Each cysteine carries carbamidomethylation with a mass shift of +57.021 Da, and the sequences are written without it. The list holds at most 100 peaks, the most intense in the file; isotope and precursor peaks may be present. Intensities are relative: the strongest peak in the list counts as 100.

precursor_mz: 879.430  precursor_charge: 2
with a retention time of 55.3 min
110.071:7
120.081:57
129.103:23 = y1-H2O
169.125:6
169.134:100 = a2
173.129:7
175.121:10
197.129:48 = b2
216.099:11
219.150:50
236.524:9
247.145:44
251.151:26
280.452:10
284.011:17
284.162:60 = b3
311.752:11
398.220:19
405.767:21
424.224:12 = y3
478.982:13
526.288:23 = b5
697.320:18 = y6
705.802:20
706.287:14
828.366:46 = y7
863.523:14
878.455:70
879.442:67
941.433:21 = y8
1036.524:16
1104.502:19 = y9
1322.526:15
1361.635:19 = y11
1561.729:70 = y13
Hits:
* PVSLEQYLMEGSYNK (0.99)
PTMs: none | Share of listed intensity explained: 46% | Bond coverage: 9 of 14 | Protein's organism: Homo sapiens | Precursor neutral mass: 1756.845 Da | Order not fixed by the main ion series: P1-V2, E10-S12, Y13-K15

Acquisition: Organism(s): Homo sapiens. MS/MS fragmentation: HCD.